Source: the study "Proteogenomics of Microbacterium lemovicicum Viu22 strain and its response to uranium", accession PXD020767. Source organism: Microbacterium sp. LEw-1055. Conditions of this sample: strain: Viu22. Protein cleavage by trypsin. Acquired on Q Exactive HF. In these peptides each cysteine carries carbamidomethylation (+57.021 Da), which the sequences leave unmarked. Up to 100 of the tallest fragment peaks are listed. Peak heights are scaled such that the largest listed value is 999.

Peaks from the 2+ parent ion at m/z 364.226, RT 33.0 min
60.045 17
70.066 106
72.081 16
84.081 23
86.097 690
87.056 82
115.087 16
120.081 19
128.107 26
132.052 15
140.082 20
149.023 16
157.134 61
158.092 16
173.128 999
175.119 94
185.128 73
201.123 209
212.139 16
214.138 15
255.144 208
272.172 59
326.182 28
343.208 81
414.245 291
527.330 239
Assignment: SLLAAPR, 98%
PTMs: none | Calculated mass: 726.4388 Da | Matched intensity: 92% | Observed mass: 726.437 Da
Ions assigned:
ion	m/z
a1+	60.045
immonium P	70.066
immonium L/I	86.097
int. LA-CO	157.134
y1-NH3+	158.092
a2+	173.128
y1+	175.119
int. LA	185.128
b2+	201.123
y2-NH3+	255.144
y2+	272.172
y3-NH3+	326.182
y3+	343.208
y4+	414.245
y5+	527.330